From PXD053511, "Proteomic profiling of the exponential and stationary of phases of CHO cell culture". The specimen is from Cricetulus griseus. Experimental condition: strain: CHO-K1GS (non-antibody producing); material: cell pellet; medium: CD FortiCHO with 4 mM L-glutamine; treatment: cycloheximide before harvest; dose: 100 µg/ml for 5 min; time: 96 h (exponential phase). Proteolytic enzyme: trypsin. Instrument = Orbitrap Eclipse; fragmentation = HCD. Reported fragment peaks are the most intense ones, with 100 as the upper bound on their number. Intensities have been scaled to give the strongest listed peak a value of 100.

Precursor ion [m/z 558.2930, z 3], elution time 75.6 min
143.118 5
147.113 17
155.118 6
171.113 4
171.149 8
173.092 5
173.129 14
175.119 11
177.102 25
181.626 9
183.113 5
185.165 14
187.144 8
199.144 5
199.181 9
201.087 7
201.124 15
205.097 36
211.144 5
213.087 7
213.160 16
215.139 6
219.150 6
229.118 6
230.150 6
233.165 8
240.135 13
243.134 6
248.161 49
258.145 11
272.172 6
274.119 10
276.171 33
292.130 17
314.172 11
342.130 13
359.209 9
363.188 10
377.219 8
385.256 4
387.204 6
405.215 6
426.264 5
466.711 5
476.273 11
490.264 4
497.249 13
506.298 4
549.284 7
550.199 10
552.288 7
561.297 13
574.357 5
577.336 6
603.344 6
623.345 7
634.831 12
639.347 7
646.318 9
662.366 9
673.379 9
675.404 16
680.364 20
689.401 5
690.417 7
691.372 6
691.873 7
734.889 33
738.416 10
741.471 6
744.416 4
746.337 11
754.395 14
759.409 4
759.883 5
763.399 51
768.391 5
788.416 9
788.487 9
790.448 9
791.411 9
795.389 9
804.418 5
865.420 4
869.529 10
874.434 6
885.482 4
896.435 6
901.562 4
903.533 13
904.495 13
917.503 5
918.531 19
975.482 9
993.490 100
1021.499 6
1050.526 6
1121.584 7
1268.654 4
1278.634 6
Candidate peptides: {"FGSLFKPTDGFLDTK": 0.99}
Calculated monoisotopic mass: 1671.8508 Da | Precursor mass error: +3.8 ppm | Matched intensity: 45% | Bond coverage: 12 of 14 | Measured neutral mass: 1671.857 Da | Residues whose order the peaks leave open: K6-P7, D9-G10
Peaks accounted for: 763.40 [y14++]; 248.16 [y2+]; 205.10 [b2+]; 276.17 [internal FK]; 734.89 [y13++]; 177.10 [a2+]; 147.11 [y1+]; 292.13 [b3+]; 201.12 [internal SL]; 754.40 [y14-H2O++]; 173.13 [internal SL-CO]; 240.14 [internal GSL-H2O]; 561.30 [y10++]; 634.83 [y11++]; 258.15 [internal GSL]; 476.27 [y4+]; 363.19 [y3+]; 274.12 [b3-H2O+]; 662.37 [b6-H2O+]; 795.39 [y7+]; 377.22 [a4+]; 691.87 [y12++ 13C]; 623.35 [y5+]; 1121.58 [y10+]; 230.15 [y2-H2O+]; 896.44 [y8+]; 405.22 [b4+]; 1050.53 [b10+]; 229.12 [internal LD]; 387.20 [b4-H2O+]; 691.37 [y12++]; 173.09 [y3-H2O++]; 183.11 [internal SL-H2O]; 490.26 [y13+++]; 1268.65 [y11+]